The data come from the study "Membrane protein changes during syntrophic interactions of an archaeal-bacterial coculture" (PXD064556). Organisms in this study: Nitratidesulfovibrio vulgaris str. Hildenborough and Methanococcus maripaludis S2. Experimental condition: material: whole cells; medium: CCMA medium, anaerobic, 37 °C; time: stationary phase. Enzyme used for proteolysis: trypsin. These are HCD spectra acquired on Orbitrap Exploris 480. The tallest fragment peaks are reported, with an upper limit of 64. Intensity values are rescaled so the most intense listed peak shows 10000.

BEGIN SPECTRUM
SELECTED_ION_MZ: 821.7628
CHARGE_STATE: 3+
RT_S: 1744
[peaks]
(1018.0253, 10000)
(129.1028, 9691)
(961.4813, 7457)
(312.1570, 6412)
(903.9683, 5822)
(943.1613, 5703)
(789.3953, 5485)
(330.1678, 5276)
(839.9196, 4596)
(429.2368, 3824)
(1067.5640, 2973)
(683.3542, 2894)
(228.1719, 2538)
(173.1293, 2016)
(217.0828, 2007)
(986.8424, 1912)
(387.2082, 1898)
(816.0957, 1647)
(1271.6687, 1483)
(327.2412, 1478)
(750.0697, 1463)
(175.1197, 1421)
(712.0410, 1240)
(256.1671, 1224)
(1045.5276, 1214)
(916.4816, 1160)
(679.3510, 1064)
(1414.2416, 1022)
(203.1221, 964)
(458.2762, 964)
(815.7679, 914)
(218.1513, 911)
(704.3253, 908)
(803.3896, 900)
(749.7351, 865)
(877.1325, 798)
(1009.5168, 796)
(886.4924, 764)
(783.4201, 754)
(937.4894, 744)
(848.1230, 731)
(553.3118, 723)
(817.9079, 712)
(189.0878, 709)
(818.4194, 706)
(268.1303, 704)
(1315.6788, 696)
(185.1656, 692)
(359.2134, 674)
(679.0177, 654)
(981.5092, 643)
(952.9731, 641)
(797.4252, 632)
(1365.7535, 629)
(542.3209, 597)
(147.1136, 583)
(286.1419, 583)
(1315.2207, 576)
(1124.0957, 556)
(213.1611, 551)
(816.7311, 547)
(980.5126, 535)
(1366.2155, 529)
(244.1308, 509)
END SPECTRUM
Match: DTLVLDKTPDMEAAQVEIYRR
Assignment confidence: very strong, 99%
PTMs: none
Molecular formula: C106H175N29O36S
Monoisotopic mass: 2462.2475 Da
Explained intensity: 57%
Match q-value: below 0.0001
Protein match: DNA-directed RNA polymerase subunit beta (rpoB, Q727C7)
Measured neutral mass: 2462.267 Da
Residues the ladder does not order: P9-D10, M11-E12, A13-R20
Annotated peaks:
1018.0253 y17²⁺
961.4813 y16²⁺
312.1570 b3-H2O
903.9683 y15²⁺
789.3953 y13²⁺
330.1678 b3
839.9196 y14²⁺
429.2368 b4
1067.5640 y18²⁺
683.3542 y11²⁺
217.0828 b2
750.0697 y19³⁺ iso1
175.1197 y1
712.0410 y18³⁺
749.7351 y19³⁺
1009.5168 y17-NH3²⁺
886.4924 b8
783.4201 y20³⁺
553.3118 y9²⁺
189.0878 a2
185.1656 int. LV-CO
952.9731 y16-NH3²⁺
542.3209 b5
1124.0957 y19²⁺
213.1611 int. LV
244.1308 int. DK